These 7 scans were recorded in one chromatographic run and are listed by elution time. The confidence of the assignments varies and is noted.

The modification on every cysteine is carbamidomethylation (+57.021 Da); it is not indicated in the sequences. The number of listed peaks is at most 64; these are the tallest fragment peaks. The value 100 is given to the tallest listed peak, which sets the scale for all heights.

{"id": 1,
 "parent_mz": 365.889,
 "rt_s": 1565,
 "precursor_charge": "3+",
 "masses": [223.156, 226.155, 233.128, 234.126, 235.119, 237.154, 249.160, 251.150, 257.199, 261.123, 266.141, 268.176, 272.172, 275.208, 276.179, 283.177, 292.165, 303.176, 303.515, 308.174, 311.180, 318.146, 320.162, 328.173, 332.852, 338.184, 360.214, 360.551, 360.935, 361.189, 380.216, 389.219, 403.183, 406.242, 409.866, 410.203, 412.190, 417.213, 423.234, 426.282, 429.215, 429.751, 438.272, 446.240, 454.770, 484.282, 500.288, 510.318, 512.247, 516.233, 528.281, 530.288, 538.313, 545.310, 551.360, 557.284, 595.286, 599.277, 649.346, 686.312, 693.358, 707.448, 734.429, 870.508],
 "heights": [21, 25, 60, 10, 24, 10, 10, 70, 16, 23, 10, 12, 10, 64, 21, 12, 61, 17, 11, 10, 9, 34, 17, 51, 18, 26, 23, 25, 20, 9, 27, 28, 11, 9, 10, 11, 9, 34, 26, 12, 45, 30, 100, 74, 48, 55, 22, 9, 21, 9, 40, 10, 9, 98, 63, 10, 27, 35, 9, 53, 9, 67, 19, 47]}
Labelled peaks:
b(2)	226.155
PY-CO internal	233.128
y(2)-H2O	257.199
PY internal	261.123
y(2)	275.208
y(4)++	276.179
YK internal	292.165
PYG internal	318.146
YGV internal	320.162
precursor-NH3+++	360.214
precursor-NH3+++ isotope	360.551
b(3)	389.219
PYGV internal	417.213
b(4)-NH3	429.215
y(3)	438.272
b(4)	446.240
y(8)++	484.282
b(5)-NH3	528.281
b(5)	545.310
y(4)	551.360
PYGVLY internal	693.358
y(6)	707.448
y(7)	870.508
Hits: {"KPYGVLYKK": "90%"}
Calculated monoisotopic mass: 1094.6488 Da
Backbone bonds with an ion: 7 of 8

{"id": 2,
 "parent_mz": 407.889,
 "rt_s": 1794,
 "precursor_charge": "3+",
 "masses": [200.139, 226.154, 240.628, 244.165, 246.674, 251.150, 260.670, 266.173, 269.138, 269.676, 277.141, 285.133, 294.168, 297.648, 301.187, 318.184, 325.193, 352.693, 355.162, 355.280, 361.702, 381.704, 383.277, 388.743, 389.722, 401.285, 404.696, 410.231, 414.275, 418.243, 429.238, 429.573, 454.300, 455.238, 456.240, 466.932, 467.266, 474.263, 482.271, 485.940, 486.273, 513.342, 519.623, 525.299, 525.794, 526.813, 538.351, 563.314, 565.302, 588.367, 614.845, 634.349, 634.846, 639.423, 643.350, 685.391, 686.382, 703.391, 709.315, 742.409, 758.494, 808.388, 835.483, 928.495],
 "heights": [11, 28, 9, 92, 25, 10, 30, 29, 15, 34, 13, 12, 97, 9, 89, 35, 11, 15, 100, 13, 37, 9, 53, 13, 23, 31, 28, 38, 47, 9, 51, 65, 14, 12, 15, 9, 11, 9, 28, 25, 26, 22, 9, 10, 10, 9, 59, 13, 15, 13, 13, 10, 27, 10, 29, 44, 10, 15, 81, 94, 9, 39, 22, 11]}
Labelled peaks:
y(2)-H2O	226.154
b(3)++	240.628
y(2)	244.165
a(2)	266.173
b(4)++	269.138
b(2)-NH3	277.141
b(2)	294.168
b(5)++	297.648
y(3)	301.187
b(6)++	355.162
b(7)++	404.696
y(4)	414.275
y(9)-NH3++	456.240
y(5)	513.342
y(7)	685.391
b(6)	709.315
y(8)	742.409
b(7)	808.388
y(9)	928.495
Hits: {"RHWGGN[Deamidated]VLGPK": "99%"}
Calculated monoisotopic mass: 1220.6414 Da
Backbone bonds with an ion: 8 of 10

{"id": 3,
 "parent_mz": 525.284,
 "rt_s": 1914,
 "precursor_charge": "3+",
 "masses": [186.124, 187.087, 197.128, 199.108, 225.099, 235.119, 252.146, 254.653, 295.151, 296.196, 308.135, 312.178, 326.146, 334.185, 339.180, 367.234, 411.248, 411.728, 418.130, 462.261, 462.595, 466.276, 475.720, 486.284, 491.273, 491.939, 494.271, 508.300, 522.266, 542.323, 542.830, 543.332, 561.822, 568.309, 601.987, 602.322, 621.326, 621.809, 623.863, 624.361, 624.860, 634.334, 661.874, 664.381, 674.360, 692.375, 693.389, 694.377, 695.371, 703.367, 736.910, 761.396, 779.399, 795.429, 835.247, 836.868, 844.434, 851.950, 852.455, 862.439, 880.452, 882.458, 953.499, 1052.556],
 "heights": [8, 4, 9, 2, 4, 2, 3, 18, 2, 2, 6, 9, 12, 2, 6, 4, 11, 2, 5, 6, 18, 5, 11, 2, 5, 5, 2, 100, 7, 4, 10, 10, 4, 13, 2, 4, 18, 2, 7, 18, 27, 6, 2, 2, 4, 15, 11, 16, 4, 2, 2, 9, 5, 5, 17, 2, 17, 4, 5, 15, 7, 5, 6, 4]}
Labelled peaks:
PV internal	197.128
SH internal	225.099
HP internal	235.119
y(4)++	254.653
y(2)-NH3	295.151
PVV internal	296.196
b(3)-H2O	308.135
y(2)	312.178
b(3)	326.146
HPV internal	334.185
y(5)-NH3++	339.180
PVVA internal	367.234
y(3)	411.248
y(4)-NH3	491.273
a(5)	494.271
y(4)	508.300
b(5)	522.266
b(6)	621.326
a(7)	664.381
b(7)-H2O	674.360
b(7)	692.375
y(5)	694.377
b(8)-H2O	761.396
b(8)	779.399
y(6)	795.429
a(9)	852.455
b(9)-H2O	862.439
b(9)	880.452
y(7)	882.458
y(8)	953.499
y(9)	1052.556
Hits: {"TSHPVVASTWPVHR": "99%"}
Calculated monoisotopic mass: 1572.8161 Da
Backbone bonds with an ion: 9 of 13

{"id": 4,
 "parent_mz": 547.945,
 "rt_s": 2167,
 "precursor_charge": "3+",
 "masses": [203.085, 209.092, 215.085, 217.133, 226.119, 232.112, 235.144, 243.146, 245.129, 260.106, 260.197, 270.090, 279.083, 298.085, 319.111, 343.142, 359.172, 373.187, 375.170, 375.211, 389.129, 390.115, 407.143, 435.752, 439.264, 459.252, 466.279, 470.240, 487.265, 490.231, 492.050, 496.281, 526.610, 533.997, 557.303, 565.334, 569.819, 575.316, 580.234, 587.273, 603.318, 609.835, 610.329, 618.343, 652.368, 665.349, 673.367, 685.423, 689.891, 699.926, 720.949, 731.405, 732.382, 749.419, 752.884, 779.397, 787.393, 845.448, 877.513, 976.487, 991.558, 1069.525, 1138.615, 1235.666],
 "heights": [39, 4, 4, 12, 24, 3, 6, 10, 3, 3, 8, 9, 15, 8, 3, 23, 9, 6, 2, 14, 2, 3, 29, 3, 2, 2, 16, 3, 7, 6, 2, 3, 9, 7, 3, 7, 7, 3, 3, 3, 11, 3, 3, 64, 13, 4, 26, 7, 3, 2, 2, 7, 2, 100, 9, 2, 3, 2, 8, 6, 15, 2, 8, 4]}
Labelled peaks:
b(2)-CH4SO	215.085
PF-CO internal	217.133
QP internal	226.119
MQ-CO internal	232.112
NK internal	243.146
PF internal	245.129
MQ internal	260.106
y(2)	260.197
b(2)	279.083
b(3)-CH4SO	343.142
PFN internal	359.172
QPF internal	373.187
y(7)++	375.211
b(3)-H2O	389.129
b(3)-NH3	390.115
b(3)	407.143
y(8)++	439.264
PFNK internal	487.265
PSGTF internal	490.231
y(9)++	496.281
precursor-CH4SO+++	526.610
y(5)	565.334
y(10)++	569.819
y(11)-NH3++	609.835
y(11)++	618.343
y(6)	652.368
y(12)-H2O++	673.367
y(7)-H2O	731.405
y(7)-NH3	732.382
y(7)	749.419
y(8)	877.513
y(9)	991.558
y(10)	1138.615
y(11)	1235.666
Hits: {"M[Oxidation]MQPFNKPSGTFIK": "55%", "MM[Oxidation]QPFNKPSGTFIK": "45%"}

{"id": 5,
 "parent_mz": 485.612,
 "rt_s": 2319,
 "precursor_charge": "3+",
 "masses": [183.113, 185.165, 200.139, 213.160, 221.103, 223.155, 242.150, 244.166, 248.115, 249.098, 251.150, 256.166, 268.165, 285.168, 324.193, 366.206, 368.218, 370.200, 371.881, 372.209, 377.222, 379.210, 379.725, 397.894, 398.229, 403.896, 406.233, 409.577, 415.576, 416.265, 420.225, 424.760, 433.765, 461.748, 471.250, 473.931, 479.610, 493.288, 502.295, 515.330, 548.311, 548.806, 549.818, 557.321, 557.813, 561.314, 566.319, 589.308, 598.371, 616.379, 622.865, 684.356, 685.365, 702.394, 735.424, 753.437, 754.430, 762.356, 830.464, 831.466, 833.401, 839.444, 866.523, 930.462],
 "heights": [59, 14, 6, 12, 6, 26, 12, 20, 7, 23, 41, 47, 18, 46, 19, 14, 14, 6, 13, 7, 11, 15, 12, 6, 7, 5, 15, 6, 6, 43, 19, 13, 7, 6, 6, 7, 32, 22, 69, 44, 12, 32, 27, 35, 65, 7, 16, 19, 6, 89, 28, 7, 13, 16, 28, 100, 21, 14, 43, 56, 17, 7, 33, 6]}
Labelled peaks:
a(2)	183.113
VL-CO internal	185.165
VL internal	213.160
HL-CO internal	223.155
LQ internal	242.150
HL internal	251.150
b(3)	324.193
y(6)-H2O++	368.218
y(6)++	377.222
LQH internal	379.210
y(10)+++	415.576
y(3)	416.265
b(7)++	420.225
y(7)-H2O++	424.760
y(7)++	433.765
b(8)-H2O++	461.748
precursor-H2O+++	479.610
y(8)-H2O++	493.288
y(8)++	502.295
y(4)	515.330
y(9)-H2O++	557.321
y(9)-NH3++	557.813
a(5)	561.314
y(9)++	566.319
b(5)	589.308
y(5)-H2O	598.371
y(5)	616.379
y(10)++	622.865
b(6)-NH3	685.365
b(6)	702.394
y(6)-H2O	735.424
y(6)	753.437
b(7)	839.444
y(7)	866.523
Hits: {"[Gln->pyro-Glu]-QVLQHLHTVQLR": "99%"}
Calculated monoisotopic mass: 1453.8154 Da
Backbone bonds with an ion: 8 of 11

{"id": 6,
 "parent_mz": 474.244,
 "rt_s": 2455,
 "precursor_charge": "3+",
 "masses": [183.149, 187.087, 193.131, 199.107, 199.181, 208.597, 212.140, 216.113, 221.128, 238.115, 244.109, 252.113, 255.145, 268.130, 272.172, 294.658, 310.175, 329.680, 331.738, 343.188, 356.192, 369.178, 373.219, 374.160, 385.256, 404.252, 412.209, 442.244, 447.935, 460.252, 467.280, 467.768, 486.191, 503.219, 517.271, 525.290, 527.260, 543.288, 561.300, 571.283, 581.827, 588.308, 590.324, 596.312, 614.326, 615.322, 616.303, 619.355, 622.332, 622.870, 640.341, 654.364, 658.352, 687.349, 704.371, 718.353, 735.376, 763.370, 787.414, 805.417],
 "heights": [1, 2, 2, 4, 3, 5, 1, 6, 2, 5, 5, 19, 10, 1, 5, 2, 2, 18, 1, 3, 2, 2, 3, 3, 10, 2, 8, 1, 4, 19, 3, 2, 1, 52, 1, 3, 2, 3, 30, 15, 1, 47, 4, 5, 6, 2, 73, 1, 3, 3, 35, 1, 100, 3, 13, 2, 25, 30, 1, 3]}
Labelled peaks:
PT internal	199.107
b(3)++	252.113
y(2)-NH3	255.145
y(2)	272.172
y(6)++	329.680
b(2)	343.188
y(3)-NH3	356.192
y(3)	373.219
y(4)-H2O	442.244
y(4)	460.252
b(3)-NH3	486.191
b(3)	503.219
y(5)-H2O	543.288
y(5)	561.300
a(4)	588.308
b(4)	616.303
y(6)-H2O	640.341
y(6)	658.352
a(5)	735.376
b(5)	763.370
y(7)-H2O	787.414
y(7)	805.417
Hits: {"RWCLFPTSTPR": "99%"}
Calculated monoisotopic mass: 1419.7081 Da
Backbone bonds with an ion: 8 of 10

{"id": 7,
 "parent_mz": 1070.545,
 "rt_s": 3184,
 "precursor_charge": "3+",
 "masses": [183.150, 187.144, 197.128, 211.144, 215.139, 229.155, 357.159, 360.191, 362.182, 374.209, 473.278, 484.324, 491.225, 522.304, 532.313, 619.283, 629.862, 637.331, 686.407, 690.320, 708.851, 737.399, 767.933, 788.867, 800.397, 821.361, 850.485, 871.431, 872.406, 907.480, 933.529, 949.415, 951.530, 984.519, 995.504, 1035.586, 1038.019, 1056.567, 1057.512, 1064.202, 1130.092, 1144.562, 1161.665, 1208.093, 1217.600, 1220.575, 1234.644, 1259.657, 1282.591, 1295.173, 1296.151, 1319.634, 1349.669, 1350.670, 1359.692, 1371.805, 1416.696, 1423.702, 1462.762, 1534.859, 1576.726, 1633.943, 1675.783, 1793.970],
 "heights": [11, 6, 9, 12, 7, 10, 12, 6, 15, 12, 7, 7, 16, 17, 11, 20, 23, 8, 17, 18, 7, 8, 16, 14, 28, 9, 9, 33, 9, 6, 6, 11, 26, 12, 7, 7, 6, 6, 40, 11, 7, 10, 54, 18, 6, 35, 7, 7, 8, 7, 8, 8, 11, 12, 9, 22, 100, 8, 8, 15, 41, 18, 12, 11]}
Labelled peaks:
PL-CO internal	183.150
a(2)	187.144
b(2)-H2O	197.128
PL internal	211.144
b(2)	215.139
VCP internal	357.159
b(7)-H2O++	360.191
PLY internal	374.209
PLYV internal	473.278
y(4)	522.304
b(12)++	629.862
y(5)	637.331
b(13)++	686.407
y(11)++	708.851
b(7)	737.399
b(14)++	767.933
y(12)++	788.867
y(6)	800.397
b(8)	850.485
y(7)	871.431
b(9)-H2O	933.529
b(9)	951.530
y(8)	1057.512
b(11)	1161.665
y(9)	1220.575
y(10)	1319.634
b(13)	1371.805
y(11)	1416.696
b(14)	1534.859
y(12)	1576.726
b(15)	1633.943
y(13)	1675.783
b(16)	1793.970
Hits: {"TILSQGHLTPLPLYVCPVYWAYDYALR": "90%"}
Calculated monoisotopic mass: 3208.6420 Da
Backbone bonds with an ion: 17 of 26

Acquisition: The sample analysed here came from Homo sapiens. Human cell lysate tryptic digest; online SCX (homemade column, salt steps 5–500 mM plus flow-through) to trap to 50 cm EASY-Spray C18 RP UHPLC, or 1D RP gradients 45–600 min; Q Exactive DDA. Experimental condition: run type: fraction series; material: cell lysate tryptic digest; method: 2D SCX-RP UHPLC-MS/MS, short gradients; fraction: SCX 500 mM salt step. Protease: trypsin. The technique used to fragment the peptides was HCD.